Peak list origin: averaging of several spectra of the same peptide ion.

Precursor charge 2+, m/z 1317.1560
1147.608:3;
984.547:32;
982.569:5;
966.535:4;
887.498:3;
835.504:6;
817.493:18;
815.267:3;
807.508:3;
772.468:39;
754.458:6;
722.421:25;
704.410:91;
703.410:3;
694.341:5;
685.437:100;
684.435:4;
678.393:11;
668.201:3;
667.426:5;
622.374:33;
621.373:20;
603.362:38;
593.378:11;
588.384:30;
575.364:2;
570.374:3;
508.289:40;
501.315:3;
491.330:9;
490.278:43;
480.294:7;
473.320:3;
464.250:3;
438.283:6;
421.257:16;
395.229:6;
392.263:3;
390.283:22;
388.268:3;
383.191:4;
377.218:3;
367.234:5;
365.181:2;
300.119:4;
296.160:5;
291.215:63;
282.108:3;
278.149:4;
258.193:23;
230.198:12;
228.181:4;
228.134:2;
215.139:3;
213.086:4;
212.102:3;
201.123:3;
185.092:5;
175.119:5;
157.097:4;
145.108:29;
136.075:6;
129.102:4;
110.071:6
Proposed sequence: [iTRAQ4plex]-IYSLTIFC[Carbamidomethyl]DDNYPDSPPTVK[iTRAQ4plex]
Assignment confidence: 99%
Not ruled out: nothing close
Modifications: an iTRAQ 4-plex tag on the N-terminus, carbamidomethylation on C8 and an iTRAQ 4-plex tag on K20; Elemental formula: C114[13C]6H181N25[15N]2O37S; Monoisotopic mass: 2632.2974 Da
Peak labels:
immonium Y 136.075
tag ion 145.108
internal SP-CO 157.097
internal SP 185.092
internal SL 201.123
internal PD 213.086
internal LT 215.139
a1 230.198
b1 258.193
internal PPT-H2O 278.149
internal PDS-H2O 282.108
y1 291.215
internal PPT 296.160
internal PDS 300.119
internal SPPT 383.191
y2 390.283
internal PPTV 395.229
b2 421.257
y3-H2O 473.320
a3 480.294
b3-H2O 490.278
y3 491.330
b3 508.289
y4-H2O 570.374
y4 588.384
a4 593.378
b4-H2O 603.362
b4 621.373
y5-H2O 667.426
y5 685.437
b5-H2O 704.410
b5 722.421
y6-H2O 754.458
y6 772.468
a6 807.508
b6-H2O 817.493
b6 835.504
y7 887.498
y8-H2O 966.535
b7 982.569
y8 984.547
y9 1147.608

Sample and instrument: This one is from Plasmodium falciparum. Precursors were fragmented using HCD.